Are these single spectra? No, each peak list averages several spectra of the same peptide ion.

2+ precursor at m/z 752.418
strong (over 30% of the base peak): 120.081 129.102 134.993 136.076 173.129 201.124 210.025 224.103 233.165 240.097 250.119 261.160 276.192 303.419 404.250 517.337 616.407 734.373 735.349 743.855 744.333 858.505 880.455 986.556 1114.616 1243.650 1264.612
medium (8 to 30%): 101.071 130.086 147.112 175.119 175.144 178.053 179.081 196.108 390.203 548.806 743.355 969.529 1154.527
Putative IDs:
1. FLEQQNQVLRTK 0.99
Intensity explained: 48%
Bond coverage: 8 of 11
Stretches of unproven order: F1-L2, N6-Q7, R10-T11
Fragment ions: 101.07 -> imm(Q), 120.08 -> imm(F), 129.10 -> y1-H2O, 130.09 -> y1-NH3, 147.11 -> y1, 233.17 -> a2, 261.16 -> b2, 390.20 -> b3, 404.25 -> y3, 517.34 -> y4, 548.81 -> y9-H2O^2+, 616.41 -> y5, 858.51 -> y7, 969.53 -> y8-NH3, 986.56 -> y8, 1114.62 -> y9, 1243.65 -> y10

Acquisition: Organism of origin: Escherichia coli. Precursor fragmentation: HCD.